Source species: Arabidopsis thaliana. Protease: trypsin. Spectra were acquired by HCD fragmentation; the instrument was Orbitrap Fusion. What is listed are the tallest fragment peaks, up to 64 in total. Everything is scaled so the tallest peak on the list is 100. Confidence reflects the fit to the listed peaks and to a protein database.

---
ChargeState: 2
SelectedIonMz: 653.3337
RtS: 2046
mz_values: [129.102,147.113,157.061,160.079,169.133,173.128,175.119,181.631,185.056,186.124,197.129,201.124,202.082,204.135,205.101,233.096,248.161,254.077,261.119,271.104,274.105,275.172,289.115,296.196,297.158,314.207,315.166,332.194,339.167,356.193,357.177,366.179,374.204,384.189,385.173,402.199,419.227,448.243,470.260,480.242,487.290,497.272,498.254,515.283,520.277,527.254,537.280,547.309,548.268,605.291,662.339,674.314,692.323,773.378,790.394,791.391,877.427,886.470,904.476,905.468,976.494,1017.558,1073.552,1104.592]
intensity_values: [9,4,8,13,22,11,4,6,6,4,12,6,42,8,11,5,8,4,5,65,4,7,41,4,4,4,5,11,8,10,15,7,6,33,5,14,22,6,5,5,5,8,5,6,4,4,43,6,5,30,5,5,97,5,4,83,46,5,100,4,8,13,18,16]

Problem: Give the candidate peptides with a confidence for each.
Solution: SNSILVSGESGAGK [firm]

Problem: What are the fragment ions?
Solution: 129.10 (y1-H2O); 147.11 (y1); 173.13 (internal SI-CO); 185.06 (b2-NH3); 186.12 (y2-H2O); 201.12 (internal SI); 202.08 (b2); 204.14 (y2); 261.12 (a3); 271.10 (b3-H2O); 274.11 (internal SGE); 275.17 (y3); 289.12 (b3); 296.20 (internal SIL-H2O); 314.21 (internal SIL); 315.17 (y4-NH3); 332.19 (y4); 374.20 (a4); 384.19 (b4-H2O); 385.17 (b4-NH3); 402.20 (b4); 419.23 (y5); 487.29 (a5); 497.27 (b5-H2O); 498.25 (b5-NH3); 515.28 (b5); 548.27 (y6); 605.29 (y7); 674.31 (y8-H2O); 692.32 (y8); 773.38 (y9-H2O); 791.39 (y9); 886.47 (y10-H2O); 904.48 (y10); 1017.56 (y11); 1104.59 (y12)

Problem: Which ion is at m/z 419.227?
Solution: m/z 419.227 corresponds to y5, i.e. the last 5 residues (SGAGK), charge 1+.

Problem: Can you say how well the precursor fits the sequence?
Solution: Using the theoretical m/z of 653.3359, one obtains an error of -3.3 ppm.